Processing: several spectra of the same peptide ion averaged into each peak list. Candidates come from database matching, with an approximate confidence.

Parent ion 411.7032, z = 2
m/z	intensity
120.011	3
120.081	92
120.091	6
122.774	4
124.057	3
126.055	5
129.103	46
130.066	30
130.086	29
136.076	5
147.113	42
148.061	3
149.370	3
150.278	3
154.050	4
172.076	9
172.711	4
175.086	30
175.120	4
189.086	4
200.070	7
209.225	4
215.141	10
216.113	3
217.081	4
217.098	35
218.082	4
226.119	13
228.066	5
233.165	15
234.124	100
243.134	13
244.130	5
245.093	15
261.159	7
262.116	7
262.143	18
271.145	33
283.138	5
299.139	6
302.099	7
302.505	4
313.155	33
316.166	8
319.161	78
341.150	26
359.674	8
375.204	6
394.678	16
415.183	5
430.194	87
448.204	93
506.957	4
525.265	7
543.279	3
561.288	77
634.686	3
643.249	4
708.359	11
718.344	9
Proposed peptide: NFIEGDK, probability 99%
Modifications: none; Bonds covered: 6 of 6; Order taken from the database: none
Ion assignments: 120.081 = immonium F; 129.103 = y1-H2O; 130.086 = y1-NH3; 147.113 = y1; 215.141 = int. IE-CO; 233.165 = int. FI-CO; 234.124 = a2; 243.134 = int. IE; 244.130 = y2-H2O; 245.093 = b2-NH3; 261.159 = int. FI; 262.116 = b2; 262.143 = y2; 302.099 = int. EGD; 319.161 = y3; 375.204 = b3; 415.183 = int. IEGD; 430.194 = y4-H2O; 448.204 = y4; 543.279 = y5-H2O; 708.359 = y6

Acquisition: Sampled organism(s): Escherichia coli. Precursor fragmentation: HCD.